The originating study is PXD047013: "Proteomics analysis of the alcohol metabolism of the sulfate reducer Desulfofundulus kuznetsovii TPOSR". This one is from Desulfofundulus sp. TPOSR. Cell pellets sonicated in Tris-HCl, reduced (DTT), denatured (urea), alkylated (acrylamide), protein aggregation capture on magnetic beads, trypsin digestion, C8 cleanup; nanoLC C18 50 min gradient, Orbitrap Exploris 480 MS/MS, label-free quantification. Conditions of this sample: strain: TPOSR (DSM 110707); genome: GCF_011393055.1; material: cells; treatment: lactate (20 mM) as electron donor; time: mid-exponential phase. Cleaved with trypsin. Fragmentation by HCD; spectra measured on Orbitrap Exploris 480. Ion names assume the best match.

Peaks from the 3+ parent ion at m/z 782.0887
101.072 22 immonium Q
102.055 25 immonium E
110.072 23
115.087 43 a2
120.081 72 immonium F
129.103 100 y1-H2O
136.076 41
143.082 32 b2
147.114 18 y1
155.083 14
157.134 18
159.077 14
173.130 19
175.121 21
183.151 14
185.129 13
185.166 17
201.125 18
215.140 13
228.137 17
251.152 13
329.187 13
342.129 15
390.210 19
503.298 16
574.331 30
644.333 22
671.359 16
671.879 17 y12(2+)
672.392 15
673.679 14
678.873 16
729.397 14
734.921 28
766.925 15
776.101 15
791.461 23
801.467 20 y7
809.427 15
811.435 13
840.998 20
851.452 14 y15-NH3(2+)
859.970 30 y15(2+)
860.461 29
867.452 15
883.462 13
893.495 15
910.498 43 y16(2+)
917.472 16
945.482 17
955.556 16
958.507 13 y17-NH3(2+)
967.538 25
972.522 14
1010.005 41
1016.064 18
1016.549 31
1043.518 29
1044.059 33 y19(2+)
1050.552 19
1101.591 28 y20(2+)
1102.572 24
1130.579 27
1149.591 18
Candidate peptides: {"AADGPLTTQFAKDQVEELGLLK": 0.90}
Mods: none
Chemical formula: C104H170N26O35
Theoretical neutral mass: 2343.2322 Da
Precursor mass error: +5.1 ppm
Share of listed intensity explained: 35%
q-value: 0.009
Neutral mass: 2343.244 Da